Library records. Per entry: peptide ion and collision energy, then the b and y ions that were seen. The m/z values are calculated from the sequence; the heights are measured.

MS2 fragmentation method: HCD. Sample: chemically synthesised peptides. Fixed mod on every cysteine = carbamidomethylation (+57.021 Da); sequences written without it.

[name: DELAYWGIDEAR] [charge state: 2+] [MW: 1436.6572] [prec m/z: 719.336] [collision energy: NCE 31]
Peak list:
peak_mz:175.119; height:6; ann:y1
peak_mz:245.077; height:88; ann:b2
peak_mz:246.156; height:13; ann:y2
peak_mz:358.161; height:62; ann:b3
peak_mz:375.199; height:17; ann:y3
peak_mz:423.709; height:2; ann:y7 2+
peak_mz:429.198; height:32; ann:b4
peak_mz:490.226; height:11; ann:y4
peak_mz:505.241; height:2; ann:y8 2+
peak_mz:592.261; height:5; ann:b5
peak_mz:603.310; height:9; ann:y5
peak_mz:660.331; height:85; ann:y6
peak_mz:778.341; height:3; ann:b6
peak_mz:835.362; height:2; ann:b7
peak_mz:846.410; height:100; ann:y7
peak_mz:1009.474; height:86; ann:y8
peak_mz:1080.511; height:59; ann:y9
peak_mz:1193.595; height:11; ann:y10

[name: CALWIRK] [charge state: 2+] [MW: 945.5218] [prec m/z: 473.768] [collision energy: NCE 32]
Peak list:
peak_mz:147.113; height:21; ann:y1
peak_mz:232.075; height:71; ann:b2
peak_mz:301.692; height:5; ann:y4 2+
peak_mz:303.214; height:14; ann:y2
peak_mz:345.159; height:36; ann:b3
peak_mz:358.234; height:14; ann:y5 2+
peak_mz:393.753; height:6; ann:y6 2+
peak_mz:400.715; height:9; ann:b6 2+
peak_mz:416.298; height:36; ann:y3
peak_mz:531.238; height:2; ann:b4
peak_mz:602.377; height:84; ann:y4
peak_mz:715.461; height:100; ann:y5
peak_mz:786.498; height:31; ann:y6

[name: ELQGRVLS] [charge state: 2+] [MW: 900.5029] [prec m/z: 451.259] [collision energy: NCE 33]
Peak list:
peak_mz:106.050; height:17; ann:y1
peak_mz:219.134; height:7; ann:y2
peak_mz:243.134; height:6; ann:b2
peak_mz:330.195; height:2; ann:y6 2+
peak_mz:386.737; height:1; ann:y7 2+
peak_mz:474.303; height:3; ann:y4
peak_mz:531.325; height:93; ann:y5
peak_mz:584.315; height:7; ann:b5
peak_mz:659.383; height:100; ann:y6
peak_mz:683.383; height:9; ann:b6
peak_mz:772.468; height:4; ann:y7
peak_mz:796.468; height:2; ann:b7

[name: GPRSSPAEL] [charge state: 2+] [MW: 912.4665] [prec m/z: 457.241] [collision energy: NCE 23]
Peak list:
peak_mz:132.102; height:35; ann:y1
peak_mz:261.145; height:10; ann:y2
peak_mz:291.653; height:13; ann:b6 2+
peak_mz:311.183; height:1; ann:b3
peak_mz:327.172; height:25; ann:b7 2+
peak_mz:391.693; height:100; ann:b8 2+
peak_mz:429.234; height:5; ann:y4
peak_mz:485.247; height:13; ann:b5
peak_mz:582.299; height:1; ann:b6
peak_mz:653.337; height:80; ann:b7
peak_mz:782.379; height:90; ann:b8

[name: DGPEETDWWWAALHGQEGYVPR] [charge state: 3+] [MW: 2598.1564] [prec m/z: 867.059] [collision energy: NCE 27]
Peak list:
peak_mz:173.056; height:2; ann:b2
peak_mz:175.119; height:3; ann:y1
peak_mz:270.108; height:10; ann:b3
peak_mz:272.172; height:13; ann:y2
peak_mz:371.240; height:2; ann:y3
peak_mz:399.151; height:11; ann:b4
peak_mz:521.757; height:13; ann:y9 2+
peak_mz:528.194; height:15; ann:b5
peak_mz:578.299; height:9; ann:y10 2+
peak_mz:591.325; height:9; ann:y5
peak_mz:613.817; height:12; ann:y11 2+
peak_mz:629.241; height:3; ann:b6
peak_mz:649.336; height:27; ann:y12 2+
peak_mz:742.376; height:38; ann:y13 2+
peak_mz:835.415; height:55; ann:y14 2+
peak_mz:848.426; height:13; ann:y7
peak_mz:905.448; height:30; ann:y8
peak_mz:928.455; height:44; ann:y15 2+
peak_mz:985.968; height:42; ann:y16 2+
peak_mz:1036.492; height:100; ann:y17 2+
peak_mz:1042.506; height:24; ann:y9
peak_mz:1101.014; height:54; ann:y18 2+
peak_mz:1155.591; height:10; ann:y10
peak_mz:1165.535; height:18; ann:y19 2+
peak_mz:1297.665; height:13; ann:y12
peak_mz:1483.744; height:3; ann:y13